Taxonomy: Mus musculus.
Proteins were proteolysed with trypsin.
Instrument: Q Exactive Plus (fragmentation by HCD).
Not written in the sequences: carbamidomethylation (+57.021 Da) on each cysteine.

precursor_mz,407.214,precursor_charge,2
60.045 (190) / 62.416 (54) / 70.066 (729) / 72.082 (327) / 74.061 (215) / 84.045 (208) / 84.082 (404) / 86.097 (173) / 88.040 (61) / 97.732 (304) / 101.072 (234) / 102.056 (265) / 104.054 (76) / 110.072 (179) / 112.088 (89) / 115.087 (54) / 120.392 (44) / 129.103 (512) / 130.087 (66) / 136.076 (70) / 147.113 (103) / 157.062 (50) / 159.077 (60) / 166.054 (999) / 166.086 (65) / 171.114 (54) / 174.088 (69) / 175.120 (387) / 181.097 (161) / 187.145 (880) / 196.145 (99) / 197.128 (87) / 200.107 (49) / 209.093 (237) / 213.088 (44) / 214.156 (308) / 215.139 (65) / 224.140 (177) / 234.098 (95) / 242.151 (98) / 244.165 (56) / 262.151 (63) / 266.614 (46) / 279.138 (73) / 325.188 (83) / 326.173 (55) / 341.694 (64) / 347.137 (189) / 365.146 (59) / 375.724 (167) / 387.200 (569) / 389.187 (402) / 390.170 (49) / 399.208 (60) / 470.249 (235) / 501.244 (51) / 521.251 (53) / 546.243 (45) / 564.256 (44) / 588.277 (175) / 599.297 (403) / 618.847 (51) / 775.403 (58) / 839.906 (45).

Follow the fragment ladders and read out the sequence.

A neutral mass of 812.413 Da follows from the precursor at m/z 407.214 with charge 2+.

From the C-terminus, the y series, with water plus one proton (19.018) as its origin:
y1 175.120: +156.102 = R
y2 262.151: +87.031 = S
y3 399.208: +137.057 = H
y4 470.249: +71.041 = A
y5 599.297: +129.048 = E
What is left from the last y ion to MH+: 214.12 = perhaps L/I + T (order unknown)

Partial sequence: {214.12}EAHSR.

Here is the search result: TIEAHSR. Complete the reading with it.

214.12: TI, 214.132 by calculation
Whole peptide: calculated 812.414 Da, measured 812.413.

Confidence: confident
Assignments:
immonium S: 60.05
a1+: 74.06
immonium E-H2O: 84.05
immonium L/I: 86.10
immonium E: 102.06
immonium H: 110.07
immonium R-NH3: 112.09
y1+: 175.12
a2+: 187.15
b2-H2O+: 197.13
b2+: 215.14
y2+: 262.15
b3-H2O+: 326.17
y3+: 399.21
y4+: 470.25
y5+: 599.30